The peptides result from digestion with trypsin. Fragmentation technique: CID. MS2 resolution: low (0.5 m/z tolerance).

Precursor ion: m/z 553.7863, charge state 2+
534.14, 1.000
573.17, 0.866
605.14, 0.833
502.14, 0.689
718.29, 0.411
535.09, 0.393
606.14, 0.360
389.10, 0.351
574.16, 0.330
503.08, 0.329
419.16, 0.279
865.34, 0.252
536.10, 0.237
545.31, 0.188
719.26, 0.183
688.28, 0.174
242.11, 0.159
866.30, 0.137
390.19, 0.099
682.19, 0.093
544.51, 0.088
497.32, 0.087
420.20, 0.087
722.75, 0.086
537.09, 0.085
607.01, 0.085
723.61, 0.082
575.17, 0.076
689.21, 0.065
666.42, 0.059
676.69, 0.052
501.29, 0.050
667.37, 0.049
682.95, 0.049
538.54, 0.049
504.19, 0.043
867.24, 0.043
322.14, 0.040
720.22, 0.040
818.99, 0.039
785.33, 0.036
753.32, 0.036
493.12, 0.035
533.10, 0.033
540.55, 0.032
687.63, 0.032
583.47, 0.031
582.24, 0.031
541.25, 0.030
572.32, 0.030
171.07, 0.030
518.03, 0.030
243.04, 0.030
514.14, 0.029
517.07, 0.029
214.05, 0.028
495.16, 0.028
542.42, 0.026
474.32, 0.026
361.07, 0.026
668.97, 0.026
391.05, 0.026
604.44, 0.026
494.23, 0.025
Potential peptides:
1. (+42.01)-AGAFLADPFR, probability 99%
Explained intensity: 75%
Backbone bonds with an ion: 8 of 9
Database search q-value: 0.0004
Order not shown by the fragments: F9-R10
Explained peaks: b2 171.07, a3 214.05, b3 242.11, y2 322.14, a4 361.07, b4 389.10, b4 isotope 390.19, y3 419.16, y3 isotope 420.20, y9++ 497.32, b5 502.14, y4-NH3 517.07, y4 534.14, y4 isotope 535.09, prec-H2O++ 544.51, b6 573.17, b6 isotope 574.16, y5 605.14, y5 isotope 606.14, b7 688.28, b7 isotope 689.21, y6 718.29, y6 isotope 719.26, b8 785.33, y7 865.34, y7 isotope 866.30